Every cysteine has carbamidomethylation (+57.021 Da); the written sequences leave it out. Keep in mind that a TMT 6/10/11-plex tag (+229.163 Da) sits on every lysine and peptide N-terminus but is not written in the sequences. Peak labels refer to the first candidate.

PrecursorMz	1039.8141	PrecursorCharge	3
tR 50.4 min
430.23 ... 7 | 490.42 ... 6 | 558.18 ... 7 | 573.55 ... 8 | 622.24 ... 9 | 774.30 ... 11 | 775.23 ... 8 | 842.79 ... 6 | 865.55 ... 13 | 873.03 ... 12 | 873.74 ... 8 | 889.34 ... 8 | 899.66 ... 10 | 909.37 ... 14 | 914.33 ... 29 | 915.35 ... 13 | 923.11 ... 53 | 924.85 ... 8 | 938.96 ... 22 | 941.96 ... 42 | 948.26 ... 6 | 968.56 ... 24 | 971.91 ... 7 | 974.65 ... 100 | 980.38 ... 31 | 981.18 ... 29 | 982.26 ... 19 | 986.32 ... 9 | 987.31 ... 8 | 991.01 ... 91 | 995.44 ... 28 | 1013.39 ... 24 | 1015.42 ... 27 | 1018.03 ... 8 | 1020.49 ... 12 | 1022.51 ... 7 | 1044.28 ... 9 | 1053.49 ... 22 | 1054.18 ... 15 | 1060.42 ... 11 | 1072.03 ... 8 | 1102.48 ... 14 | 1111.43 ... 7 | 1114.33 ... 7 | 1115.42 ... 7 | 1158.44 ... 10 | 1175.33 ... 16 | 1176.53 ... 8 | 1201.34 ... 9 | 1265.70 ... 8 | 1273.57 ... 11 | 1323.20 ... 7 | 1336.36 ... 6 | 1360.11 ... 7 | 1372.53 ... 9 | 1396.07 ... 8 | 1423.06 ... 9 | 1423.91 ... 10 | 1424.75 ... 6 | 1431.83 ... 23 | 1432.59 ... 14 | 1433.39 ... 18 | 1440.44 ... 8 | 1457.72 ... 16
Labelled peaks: 430.23 = b2; 490.42 = y2; 558.18 = b3; 865.55 = b11²⁺; 873.74 = y10²⁺; 923.11 = b12²⁺; 968.56 = b7-NH3; 980.38 = b13²⁺; 1018.03 = y13-H3PO4²⁺; 1053.49 = y14-H3PO4²⁺; 1060.42 = y7-H3PO4; 1072.03 = b15-H3PO4²⁺; 1102.48 = y14²⁺; 1158.44 = y7; 1175.33 = y16-H3PO4²⁺ or y8-H3PO4; 1201.34 = b17-H3PO4²⁺; 1265.70 = b18-H3PO4²⁺; 1273.57 = y8; 1360.11 = y19-H3PO4²⁺; 1372.53 = b10
ID: AEQLQDAEEEKDDS(ph)NEEENK 0.99
Mods: phosphorylation on S14; Monoisotopic mass: 3116.4279 Da; Mass error: -2.4 ppm; Matched intensity: 28%; Cleavages seen: 8 of 19; Source protein: Thioredoxin-related transmembrane protein 4 (TMX4, Q9H1E5); Location: 238-257; Species: Homo sapiens; Residues the ladder does not order: A1-E2, L4-D6, A7-E10, S14-E18, N19-K20

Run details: Source species: Homo sapiens. Experimental condition: strain: HEK293T; material: cells; extract: phosphopeptide enrichment (Fe-NTA); fraction: 1. The protease used was trypsin. Spectra were acquired by CID fragmentation; the instrument was Orbitrap Fusion Lumos. Fragment tolerance: 0.5 m/z.